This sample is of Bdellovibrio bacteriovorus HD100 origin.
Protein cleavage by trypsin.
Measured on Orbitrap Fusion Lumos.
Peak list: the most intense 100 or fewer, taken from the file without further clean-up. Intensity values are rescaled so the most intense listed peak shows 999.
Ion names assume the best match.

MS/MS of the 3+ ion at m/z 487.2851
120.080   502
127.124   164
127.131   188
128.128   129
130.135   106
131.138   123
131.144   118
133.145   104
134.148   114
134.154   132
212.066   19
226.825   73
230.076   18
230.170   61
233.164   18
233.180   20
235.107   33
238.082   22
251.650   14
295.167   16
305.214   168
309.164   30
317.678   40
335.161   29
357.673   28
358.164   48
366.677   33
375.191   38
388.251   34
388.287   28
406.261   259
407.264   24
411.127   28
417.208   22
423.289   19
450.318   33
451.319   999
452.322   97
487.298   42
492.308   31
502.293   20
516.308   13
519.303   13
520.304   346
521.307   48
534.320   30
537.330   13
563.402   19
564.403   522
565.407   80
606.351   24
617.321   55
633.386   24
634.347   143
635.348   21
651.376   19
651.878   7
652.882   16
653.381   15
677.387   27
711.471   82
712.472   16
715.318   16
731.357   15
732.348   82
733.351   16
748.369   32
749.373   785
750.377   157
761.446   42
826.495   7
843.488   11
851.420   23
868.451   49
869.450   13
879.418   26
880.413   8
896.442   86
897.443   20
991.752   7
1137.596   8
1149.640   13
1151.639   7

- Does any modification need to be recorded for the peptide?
  Affirmative: a TMTpro tag on the N-terminus and a TMTpro tag on K7.

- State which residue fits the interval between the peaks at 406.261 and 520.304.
  The spacing comes out at 114.043. That corresponds to asparagine (N), residue mass 114.043.

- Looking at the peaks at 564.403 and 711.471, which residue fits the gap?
  Gap of 147.068 observed, consistent with residue mass 147.068 for phenylalanine (F).

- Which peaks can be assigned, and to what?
  120.080 (immonium F) | 127.124 (reporter ion) | 127.131 (reporter ion) | 128.128 (reporter ion) | 130.135 (reporter ion) | 131.138 (reporter ion) | 131.144 (reporter ion) | 133.145 (reporter ion) | 134.148 (reporter ion) | 134.154 (reporter ion) | 230.076 (internal-ND) | 305.214 (tag ion) | 406.261 (b1) | 407.264 (b1 isotope) | 451.319 (y1) | 452.322 (y1 isotope) | 492.308 (a2) | 502.293 (b2-H2O) | 520.304 (b2) | 521.307 (b2 isotope) | 564.403 (y2) | 565.407 (y2 isotope) | 606.351 (a3) | 617.321 (b3-NH3) | 634.347 (b3) | 635.348 (b3 isotope) | 711.471 (y3) | 712.472 (y3 isotope) | 731.357 (b4-H2O) | 732.348 (b4-NH3) | 733.351 (b4-NH3 isotope) | 749.373 (b4) | 750.377 (b4 isotope) | 826.495 (y4) | 868.451 (a5) | 869.450 (a5 isotope) | 879.418 (b5-NH3) | 896.442 (b5) | 897.443 (b5 isotope)

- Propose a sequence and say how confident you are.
  (+304.21)-TNNDFLK(+304.21) (prob. 0.99)

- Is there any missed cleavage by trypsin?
  Missed cleavages: none.

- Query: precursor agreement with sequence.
  By calculation the m/z is 487.2849, which means an error of +0.5 ppm.

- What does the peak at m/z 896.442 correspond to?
  The signal at m/z 896.442 corresponds to b5, namely the first 5 residues (TNNDF), charge 1+.